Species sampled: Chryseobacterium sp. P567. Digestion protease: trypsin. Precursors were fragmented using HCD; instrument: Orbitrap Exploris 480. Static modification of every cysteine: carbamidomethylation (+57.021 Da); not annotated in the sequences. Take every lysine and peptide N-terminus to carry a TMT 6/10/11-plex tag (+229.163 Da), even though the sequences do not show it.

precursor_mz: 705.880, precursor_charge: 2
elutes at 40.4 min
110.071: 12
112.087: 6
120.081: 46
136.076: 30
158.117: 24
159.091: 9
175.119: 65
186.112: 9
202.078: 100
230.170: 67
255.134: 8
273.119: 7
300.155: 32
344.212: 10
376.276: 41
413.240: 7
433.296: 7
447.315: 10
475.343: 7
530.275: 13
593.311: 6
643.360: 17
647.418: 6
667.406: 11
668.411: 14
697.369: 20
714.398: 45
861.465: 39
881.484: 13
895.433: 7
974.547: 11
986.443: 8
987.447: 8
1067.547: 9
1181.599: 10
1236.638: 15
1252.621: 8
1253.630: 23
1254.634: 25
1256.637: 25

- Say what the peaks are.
  175.119 is y1 | 697.369 is y5 | 881.484 is y7 | 1067.547 is y9 | 344.212 is b1 | 530.275 is b3 | 643.360 is b4 | 714.398 is b5 | 861.465 is b6 | 974.547 is b7 | 1236.638 is b9 | 273.119 is y2-17 | 300.155 is GEL internal | 112.087 is immonium R-17 | 120.081 is immonium F | 230.170 is tag ion

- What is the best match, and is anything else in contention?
  NGELAFIFDR [99%]

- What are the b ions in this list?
  b1, b3, b4, b5, b6, b7 and b9.

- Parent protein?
  Probable transcriptional regulatory protein EG352_17480 (EG352_17480, A0A1Z3W7P8, Chryseobacterium indologenes), residues 124 to 133 (shared; other genes: 5).

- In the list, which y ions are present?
  y1, y5, y7 and y9.

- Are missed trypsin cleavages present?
  No missed cleavages.